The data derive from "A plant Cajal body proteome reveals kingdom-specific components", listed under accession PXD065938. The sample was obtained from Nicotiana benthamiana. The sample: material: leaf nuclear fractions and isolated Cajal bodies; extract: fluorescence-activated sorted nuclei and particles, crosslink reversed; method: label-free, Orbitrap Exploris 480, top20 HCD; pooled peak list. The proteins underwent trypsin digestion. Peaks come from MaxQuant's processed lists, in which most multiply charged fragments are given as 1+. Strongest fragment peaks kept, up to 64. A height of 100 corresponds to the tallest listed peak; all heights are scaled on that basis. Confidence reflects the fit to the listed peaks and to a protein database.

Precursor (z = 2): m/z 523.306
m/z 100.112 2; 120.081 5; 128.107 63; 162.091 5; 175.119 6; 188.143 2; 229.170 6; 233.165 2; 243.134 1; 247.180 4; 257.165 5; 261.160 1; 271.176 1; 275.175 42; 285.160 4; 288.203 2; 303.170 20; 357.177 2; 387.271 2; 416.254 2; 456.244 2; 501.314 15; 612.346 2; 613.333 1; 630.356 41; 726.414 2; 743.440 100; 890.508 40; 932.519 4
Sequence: (ac)-IFLENVIR
Confidence: likely
Peak assignments: 175.12 (y1) | 288.20 (y2) | 387.27 (y3) | 501.31 (y4) | 630.36 (y5) | 743.44 (y6) | 890.51 (y7) | 303.17 (b2) | 416.25 (b3) | 271.18 (y2-NH3) | 612.35 (y5-H2O) | 613.33 (y5-NH3) | 726.41 (y6-NH3) | 285.16 (b2-H2O) | 128.11 (a1) | 275.18 (a2) | 233.17 (internal-FL-CO) | 243.13 (internal-LE) | 261.16 (internal-FL) | 357.18 (internal-LEN) | 456.24 (internal-LENV) | 120.08 (Imm-F)